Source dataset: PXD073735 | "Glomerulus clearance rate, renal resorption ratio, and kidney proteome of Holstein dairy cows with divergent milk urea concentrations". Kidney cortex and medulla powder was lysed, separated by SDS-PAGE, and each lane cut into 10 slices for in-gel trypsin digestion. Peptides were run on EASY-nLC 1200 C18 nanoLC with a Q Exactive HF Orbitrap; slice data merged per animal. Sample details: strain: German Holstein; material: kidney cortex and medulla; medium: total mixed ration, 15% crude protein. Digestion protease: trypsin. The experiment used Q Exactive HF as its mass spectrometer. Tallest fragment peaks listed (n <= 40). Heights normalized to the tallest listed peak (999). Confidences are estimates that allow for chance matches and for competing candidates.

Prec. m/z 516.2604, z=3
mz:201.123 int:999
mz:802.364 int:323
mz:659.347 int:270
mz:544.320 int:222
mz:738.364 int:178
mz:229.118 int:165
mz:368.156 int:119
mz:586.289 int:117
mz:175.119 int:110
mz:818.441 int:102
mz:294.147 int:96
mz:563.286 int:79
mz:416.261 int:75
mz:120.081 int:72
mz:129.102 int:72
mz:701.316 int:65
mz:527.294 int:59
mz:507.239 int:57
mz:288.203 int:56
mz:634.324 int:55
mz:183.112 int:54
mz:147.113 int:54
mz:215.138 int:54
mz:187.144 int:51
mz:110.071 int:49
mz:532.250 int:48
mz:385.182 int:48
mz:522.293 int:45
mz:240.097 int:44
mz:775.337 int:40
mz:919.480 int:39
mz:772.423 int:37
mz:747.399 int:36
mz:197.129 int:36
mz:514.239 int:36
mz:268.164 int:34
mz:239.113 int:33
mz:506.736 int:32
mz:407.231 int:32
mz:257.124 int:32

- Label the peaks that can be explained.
  y1 at 175.12, y2 at 288.20, y3 at 416.26, y4 at 544.32, y5 at 659.35, y6 at 772.42, b2 at 257.12, b3 at 385.18, b4 at 532.25, b6 at 775.34, y4-NH3 at 527.29, b2-H2O at 239.11, b2-NH3 at 240.10, b3-NH3 at 368.16, b4-H2O at 514.24, Imm-F at 120.08

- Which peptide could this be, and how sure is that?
  QQQFENLDQQLR
Confidence in the match: 0.99

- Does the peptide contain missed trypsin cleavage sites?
  There are none.

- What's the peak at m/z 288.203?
  Ion: y2. m/z: 288.203. Corresponds to the last 2 residues (LR), charge 1+.

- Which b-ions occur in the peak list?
  b2, b3, b4 and b6.

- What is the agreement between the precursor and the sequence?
  Error +3.7 ppm vs. calculated m/z 516.2585.